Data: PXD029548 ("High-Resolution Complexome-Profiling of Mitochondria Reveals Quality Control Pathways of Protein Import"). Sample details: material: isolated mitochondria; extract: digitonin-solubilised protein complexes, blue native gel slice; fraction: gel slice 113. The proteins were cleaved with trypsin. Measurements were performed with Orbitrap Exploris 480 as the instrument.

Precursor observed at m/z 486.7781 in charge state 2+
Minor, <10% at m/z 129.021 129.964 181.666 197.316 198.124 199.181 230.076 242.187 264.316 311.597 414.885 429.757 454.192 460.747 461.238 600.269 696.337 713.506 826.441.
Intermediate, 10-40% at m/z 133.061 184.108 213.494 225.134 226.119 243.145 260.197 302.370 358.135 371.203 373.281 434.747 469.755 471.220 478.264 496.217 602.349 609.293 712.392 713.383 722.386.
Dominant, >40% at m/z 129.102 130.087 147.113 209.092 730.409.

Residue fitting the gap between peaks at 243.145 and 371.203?
Peak-to-peak difference 128.058; matches glutamine (Q), residue mass 128.059.

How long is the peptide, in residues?
The peptide has 8 residues.

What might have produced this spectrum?
* NKQNDLIK	0.99

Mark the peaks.
y1 +K at 147.113, y2 +I at 260.197, y3 +L at 373.281, y5 +ND at 602.349, y6 +Q at 730.409, y7(2+) +K at 429.757, b2 +NK at 243.145, b3 +Q at 371.203, b5 +ND at 600.269, b7 +LI at 826.441, y1-18 at 129.102, y1-17 at 130.087, y2-18 at 242.187, y6-18 at 712.392, y6-17 at 713.383, b2-18 at 225.134, b2-17 at 226.119, b6-17 at 696.337, p-17(2+) at 478.264, ND internal at 230.076, QND internal at 358.135, QNDL internal at 471.220

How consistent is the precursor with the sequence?
The calculated m/z equals 486.7773; accordingly, the error equals +1.7 ppm.